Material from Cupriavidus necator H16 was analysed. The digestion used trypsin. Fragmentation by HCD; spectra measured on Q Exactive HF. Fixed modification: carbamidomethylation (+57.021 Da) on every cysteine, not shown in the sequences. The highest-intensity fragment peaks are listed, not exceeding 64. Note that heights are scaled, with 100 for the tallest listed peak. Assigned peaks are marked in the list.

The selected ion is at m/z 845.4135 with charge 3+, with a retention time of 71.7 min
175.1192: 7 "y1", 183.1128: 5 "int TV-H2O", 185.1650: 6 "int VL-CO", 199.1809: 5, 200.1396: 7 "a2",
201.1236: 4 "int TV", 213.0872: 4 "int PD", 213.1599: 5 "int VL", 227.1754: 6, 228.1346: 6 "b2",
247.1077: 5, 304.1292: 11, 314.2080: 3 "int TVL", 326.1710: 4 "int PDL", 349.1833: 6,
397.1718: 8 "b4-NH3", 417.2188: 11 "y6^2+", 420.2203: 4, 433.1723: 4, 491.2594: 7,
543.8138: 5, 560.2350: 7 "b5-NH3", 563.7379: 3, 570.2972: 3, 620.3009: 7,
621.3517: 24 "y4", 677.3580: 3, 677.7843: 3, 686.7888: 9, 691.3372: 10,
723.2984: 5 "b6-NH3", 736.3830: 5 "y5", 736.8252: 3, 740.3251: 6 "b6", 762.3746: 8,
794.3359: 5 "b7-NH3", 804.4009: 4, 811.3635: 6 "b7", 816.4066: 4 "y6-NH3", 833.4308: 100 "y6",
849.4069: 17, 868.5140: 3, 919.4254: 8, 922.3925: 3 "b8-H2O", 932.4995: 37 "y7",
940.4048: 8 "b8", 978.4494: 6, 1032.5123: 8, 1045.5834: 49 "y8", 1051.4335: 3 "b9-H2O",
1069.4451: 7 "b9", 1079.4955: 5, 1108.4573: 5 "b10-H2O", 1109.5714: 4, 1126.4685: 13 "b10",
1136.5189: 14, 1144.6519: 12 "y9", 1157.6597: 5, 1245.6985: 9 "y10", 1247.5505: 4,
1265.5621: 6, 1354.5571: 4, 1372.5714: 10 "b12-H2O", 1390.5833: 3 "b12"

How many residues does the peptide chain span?
It contains 21 residues.

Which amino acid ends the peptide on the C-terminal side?
Residue: arginine (R).

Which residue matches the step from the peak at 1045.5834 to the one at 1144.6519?
Delta = 99.0685; match: valine (V) (residue mass 99.0684).

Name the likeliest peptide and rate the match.
QVADYYAEEGYTVLVPDLFWR
Probability correct: 99%

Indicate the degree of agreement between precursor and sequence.
A theoretical m/z of 845.4128 puts the error at +0.8 ppm.

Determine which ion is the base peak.
Ion: y6. m/z: 833.4308. Corresponds to the last 6 residues (PDLFWR), charge 1+.

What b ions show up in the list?
b2, b6, b7, b8, b9, b10 and b12.